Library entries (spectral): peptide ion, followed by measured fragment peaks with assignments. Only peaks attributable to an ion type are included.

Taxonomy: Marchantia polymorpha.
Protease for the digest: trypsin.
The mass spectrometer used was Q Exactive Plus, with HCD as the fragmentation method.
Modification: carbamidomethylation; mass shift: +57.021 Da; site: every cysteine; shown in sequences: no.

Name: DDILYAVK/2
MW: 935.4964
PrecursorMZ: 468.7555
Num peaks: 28
129.102 316 y1-H2O
130.086 199 y1-NH3
136.076 157 Y immonium
143.117 105 internal-AV-CO
147.112 486 y1
171.113 58 internal-AV
199.180 159 internal-IL-CO
201.122 179 internal-DI-CO
203.065 427 a2
227.174 101 internal-IL
228.170 68 y2-H2O
229.118 71 internal-DI
231.060 508 b2
235.107 210 internal-YA
246.180 388 y2
249.159 94 internal-LY-CO
277.154 192 internal-LY
316.149 138 a3
317.217 366 y3
334.175 51 internal-YAV
344.143 196 b3
348.191 428 internal-LYA
390.237 90 internal-ILY
447.259 117 internal-LYAV
461.274 113 internal-ILYA
480.281 819 y4
593.364 999 y5
706.450 427 y6
ID confidence: very high

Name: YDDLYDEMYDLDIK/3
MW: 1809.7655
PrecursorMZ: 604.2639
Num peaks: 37
102.055 177 E immonium
104.053 471 M immonium
129.102 88 y1-H2O
130.086 48 y1-NH3
136.076 999 Y immonium
147.113 163 y1
201.123 101 internal-DL-CO
217.082 27 internal-DE-CO
229.118 101 internal-DL
242.187 26 y2-H2O
245.077 118 internal-DE
249.160 23 internal-LY-CO
251.103 78 a2
260.197 317 y2
277.154 26 internal-LY
279.097 211 b2
344.145 187 internal-DDL
375.225 100 y3
376.116 31 b3-H2O
383.702 26 y6++
390.130 22 internal-YDE-H2O
392.182 76 internal-DLY
394.124 356 b3
408.138 45 internal-YDE
410.139 34 internal-MYD
479.214 100 a4
488.307 175 y4
489.201 28 b4-H2O
507.209 320 b4
642.276 27 a5
670.272 30 b5
766.400 455 y6
767.285 25 b6-H2O
785.298 50 b6
914.346 36 b7
1026.479 24 y8
1141.514 34 y9
ID confidence: very high